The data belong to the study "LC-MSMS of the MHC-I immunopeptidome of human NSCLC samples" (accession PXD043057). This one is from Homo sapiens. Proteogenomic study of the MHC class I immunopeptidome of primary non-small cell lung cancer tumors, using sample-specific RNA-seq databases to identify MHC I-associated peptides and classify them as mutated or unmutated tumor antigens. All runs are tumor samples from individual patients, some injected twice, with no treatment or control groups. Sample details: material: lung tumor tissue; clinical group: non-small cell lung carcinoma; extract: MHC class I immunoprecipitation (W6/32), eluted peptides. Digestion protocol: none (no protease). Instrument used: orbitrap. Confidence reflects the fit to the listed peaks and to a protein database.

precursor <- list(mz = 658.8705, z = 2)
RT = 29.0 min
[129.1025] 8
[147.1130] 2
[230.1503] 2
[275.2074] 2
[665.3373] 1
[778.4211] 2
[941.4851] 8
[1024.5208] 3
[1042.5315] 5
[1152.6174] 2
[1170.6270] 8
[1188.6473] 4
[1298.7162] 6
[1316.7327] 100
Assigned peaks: 129.1025 [y1-H2O], 147.1130 [y1], 275.2074 [y2], 665.3373 [b5], 778.4211 [b6], 941.4851 [b7], 1024.5208 [b8-H2O], 1042.5315 [b8], 1152.6174 [b9-H2O], 1170.6270 [b9], 1316.7327 [precursor]
Peptide: HRLEELYTKK [near certain, 99%]
Elemental formula: C59H97N17O17
Monoisotopic mass: 1315.7248 Da
Mass error: +1.2 ppm
Bond coverage: 5 of 9
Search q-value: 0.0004
Residues the ladder does not order: H1-E5